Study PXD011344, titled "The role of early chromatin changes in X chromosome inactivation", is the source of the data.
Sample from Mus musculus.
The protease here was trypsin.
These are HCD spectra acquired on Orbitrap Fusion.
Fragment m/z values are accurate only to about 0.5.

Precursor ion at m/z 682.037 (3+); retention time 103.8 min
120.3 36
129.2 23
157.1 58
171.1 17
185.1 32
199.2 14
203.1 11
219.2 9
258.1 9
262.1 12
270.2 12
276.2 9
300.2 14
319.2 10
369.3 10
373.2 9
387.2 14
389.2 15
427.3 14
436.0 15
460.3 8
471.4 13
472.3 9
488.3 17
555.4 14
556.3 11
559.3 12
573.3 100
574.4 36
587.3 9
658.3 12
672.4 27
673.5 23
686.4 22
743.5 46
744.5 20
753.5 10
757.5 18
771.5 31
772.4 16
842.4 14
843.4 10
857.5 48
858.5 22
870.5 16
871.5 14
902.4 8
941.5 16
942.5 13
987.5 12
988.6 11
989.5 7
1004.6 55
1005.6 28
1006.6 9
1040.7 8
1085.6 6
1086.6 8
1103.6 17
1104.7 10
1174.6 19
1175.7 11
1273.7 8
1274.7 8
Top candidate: ALDSDAVVVAVFNGLPTVEK
Estimated probability: 99%
Elemental formula: C92H150N22O30
Monoisotopic mass: 2043.0888 Da
Bond coverage: 12 of 19
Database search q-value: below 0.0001
Taxon: Mus musculus
Measured neutral mass: 2043.089 Da
Ions assigned: [(120.3, "imm F"), (129.2, "y1-H2O"), (157.1, "a2"), (185.1, "b2"), (276.2, "y2"), (300.2, "b3"), (387.2, "b4"), (471.4, "b10++"), (555.4, "y5-H2O or b6-H2O"), (573.3, "y5 or b6"), (672.4, "b7"), (686.4, "y6"), (743.5, "y7"), (744.5, "y7 isotope"), (753.5, "b8-H2O"), (771.5, "b8"), (772.4, "b8 isotope"), (857.5, "y8"), (858.5, "y8 isotope"), (870.5, "b9"), (941.5, "b10"), (1004.6, "y9"), (1005.6, "y9 isotope"), (1040.7, "b11"), (1085.6, "y10-H2O"), (1086.6, "y10-NH3"), (1103.6, "y10"), (1104.7, "y10 isotope"), (1174.6, "y11"), (1175.7, "y11 isotope"), (1273.7, "y12")]